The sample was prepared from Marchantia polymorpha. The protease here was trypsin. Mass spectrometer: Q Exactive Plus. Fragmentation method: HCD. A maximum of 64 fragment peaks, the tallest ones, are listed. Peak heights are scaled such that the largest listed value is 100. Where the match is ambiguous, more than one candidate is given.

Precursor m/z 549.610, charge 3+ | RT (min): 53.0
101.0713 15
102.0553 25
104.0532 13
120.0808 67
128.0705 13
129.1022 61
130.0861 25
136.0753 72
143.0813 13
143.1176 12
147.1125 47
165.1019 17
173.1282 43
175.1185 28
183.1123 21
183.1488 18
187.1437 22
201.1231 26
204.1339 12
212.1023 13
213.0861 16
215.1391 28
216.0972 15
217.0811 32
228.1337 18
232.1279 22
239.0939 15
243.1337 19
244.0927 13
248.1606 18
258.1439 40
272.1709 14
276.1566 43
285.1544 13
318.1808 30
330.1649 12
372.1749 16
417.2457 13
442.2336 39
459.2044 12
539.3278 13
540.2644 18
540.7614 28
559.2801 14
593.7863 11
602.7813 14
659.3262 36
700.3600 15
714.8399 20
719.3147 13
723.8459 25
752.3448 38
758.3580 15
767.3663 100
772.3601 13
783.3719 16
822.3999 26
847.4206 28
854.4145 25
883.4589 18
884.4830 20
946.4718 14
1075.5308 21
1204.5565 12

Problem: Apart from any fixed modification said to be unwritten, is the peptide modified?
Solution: No, nothing to report.

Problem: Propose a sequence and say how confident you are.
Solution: ISELEEVKQEADEK (very strong)

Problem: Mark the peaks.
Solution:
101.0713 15 immonium Q
102.0553 25 immonium E
104.0532 13 n/a
120.0808 67 n/a
128.0705 13 n/a
129.1022 61 y1-H2O
130.0861 25 y1-NH3
136.0753 72 n/a
143.0813 13 n/a
143.1176 12 n/a
147.1125 47 y1
165.1019 17 n/a
173.1282 43 a2
175.1185 28 n/a
183.1123 21 b2-H2O
183.1488 18 n/a
187.1437 22 n/a
201.1231 26 b2
204.1339 12 n/a
212.1023 13 n/a
213.0861 16 n/a
215.1391 28 n/a
216.0972 15 n/a
217.0811 32 n/a
228.1337 18 n/a
232.1279 22 n/a
239.0939 15 n/a
243.1337 19 n/a
244.0927 13 n/a
248.1606 18 n/a
258.1439 40 y2-H2O
272.1709 14 n/a
276.1566 43 y2
285.1544 13 n/a
318.1808 30 n/a
330.1649 12 b3
372.1749 16 internal-ELE
417.2457 13 n/a
442.2336 39 n/a
459.2044 12 internal-SELE
539.3278 13 n/a
540.2644 18 n/a
540.7614 28 n/a
559.2801 14 n/a
593.7863 11 y10-H2O^2+
602.7813 14 y10^2+
659.3262 36 y11^2+
700.3600 15 n/a
714.8399 20 y12-H2O^2+
719.3147 13 y6
723.8459 25 y12^2+
752.3448 38 n/a
758.3580 15 y13-H2O^2+
767.3663 100 y13^2+
772.3601 13 n/a
783.3719 16 n/a
822.3999 26 n/a
847.4206 28 y7
854.4145 25 n/a
883.4589 18 n/a
884.4830 20 n/a
946.4718 14 y8
1075.5308 21 y9
1204.5565 12 y10

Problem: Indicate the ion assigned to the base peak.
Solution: The ion at m/z 767.3663 is y13^2+, corresponding to the last 13 residues (SELEEVKQEADEK), charge 2+.